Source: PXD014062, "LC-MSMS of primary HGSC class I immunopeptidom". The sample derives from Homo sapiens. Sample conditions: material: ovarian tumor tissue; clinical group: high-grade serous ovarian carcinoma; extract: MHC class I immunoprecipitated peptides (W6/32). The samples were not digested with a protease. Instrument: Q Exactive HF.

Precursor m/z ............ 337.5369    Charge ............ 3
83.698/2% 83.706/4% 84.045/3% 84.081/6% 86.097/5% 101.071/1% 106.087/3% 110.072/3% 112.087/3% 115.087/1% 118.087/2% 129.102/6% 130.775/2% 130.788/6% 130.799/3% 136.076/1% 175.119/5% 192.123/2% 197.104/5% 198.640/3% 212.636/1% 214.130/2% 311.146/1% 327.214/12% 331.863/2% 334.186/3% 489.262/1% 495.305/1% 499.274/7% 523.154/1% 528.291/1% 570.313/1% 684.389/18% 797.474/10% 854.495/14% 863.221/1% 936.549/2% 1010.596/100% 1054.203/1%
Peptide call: GRLPAGQRR
P(correct): 99%
Other candidates: nothing close
Molecular formula: C41H75N19O11 | Precursor error: -0.5 ppm | Share of listed intensity explained: 74% | Cleavages seen: 5 of 8 | Observed mass: 1009.589 Da | Residues whose order the peaks leave open: G1-R2, G6-R8
Identified fragments:
p: 1010.596
y_6: 684.389
b_3: 327.214
y_7: 797.474
y_4-NH3: 499.274
y_1: 175.119
b_2-NH3: 197.104
imm(L/I): 86.097
y_6-NH3++: 334.186
imm(R-NH3): 112.087
imm(Q-NH3): 84.045
b_2: 214.130
y_8-NH3: 936.549
p-NH3+++: 331.863
b_4++: 212.636
b_5: 495.305
y_5-NH3: 570.313
imm(Q): 101.071